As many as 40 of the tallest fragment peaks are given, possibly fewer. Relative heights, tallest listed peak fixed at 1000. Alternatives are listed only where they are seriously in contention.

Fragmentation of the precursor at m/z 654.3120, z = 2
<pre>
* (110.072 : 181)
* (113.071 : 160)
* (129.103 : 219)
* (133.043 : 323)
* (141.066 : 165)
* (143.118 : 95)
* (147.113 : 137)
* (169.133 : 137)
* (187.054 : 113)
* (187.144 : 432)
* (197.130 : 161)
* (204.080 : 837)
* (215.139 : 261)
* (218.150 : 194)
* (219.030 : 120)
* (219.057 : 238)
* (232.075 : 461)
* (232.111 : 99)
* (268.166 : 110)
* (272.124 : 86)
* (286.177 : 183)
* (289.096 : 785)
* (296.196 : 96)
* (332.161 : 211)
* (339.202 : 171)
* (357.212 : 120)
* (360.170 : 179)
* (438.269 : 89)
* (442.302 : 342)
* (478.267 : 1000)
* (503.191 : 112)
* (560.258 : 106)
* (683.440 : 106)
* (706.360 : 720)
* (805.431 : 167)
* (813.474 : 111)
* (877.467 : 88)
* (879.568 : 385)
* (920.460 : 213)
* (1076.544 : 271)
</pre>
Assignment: C[Carbamidomethyl]AGVDVPMPYAK
Estimated confidence: high
Modifications: carbamidomethylation on C1
Formula: C57H90N14O17S2
Precursor mass error: +3.4 ppm
Explained intensity: 62%
Bond coverage: 8 of 11
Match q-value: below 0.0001
Source protein: Pyruvate dehydrogenase E1 component subunit beta, mitochondrial (Pdhb, Q7K5K3)
Residues: 321-332
Organism: Drosophila melanogaster
Neutral mass: 1306.609 Da
Ion assignments: 478.27: y4; 204.08: a2; 289.10: b3; 706.36: y6; 232.08: b2; 133.04: a1; 1076.54: y10; 129.10: y1-H2O; 920.46: y8; 332.16: int(PYA); 218.15: y2; 805.43: y7; 197.13: int(VP); 147.11: y1; 169.13: int(VP-CO); 503.19: b5; 560.26: int(PMPYA); 272.12: int(GVD)
Probably co-isolated: TLAAAPVVAAPVVK, charge 2, m/z 653.91; its peaks: 215.14: b2; 286.18: b3; 357.21: b4; 442.30: y4; 879.57: y9

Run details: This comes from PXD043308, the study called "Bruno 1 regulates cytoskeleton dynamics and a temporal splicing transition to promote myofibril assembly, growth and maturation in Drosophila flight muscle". The sample analysed here came from Drosophila melanogaster. The study examines how the CELF family RNA-binding protein Bruno 1 (Bru1) controls myofibril assembly, growth and maturation and a developmental splicing transition in Drosophila indirect flight muscle. Whole-proteome label-free mass spectrometry compared control (w1118) and bru1 mutant (bru1M2) flight muscle at 72 h after puparium formation and in 1-day adults, with 4 biological replicates per genotype, alongside mRNA-Seq. The sample: material: flight muscle. Digestion was done with trypsin. MS instrument: Q Exactive HF | fragmentation: HCD.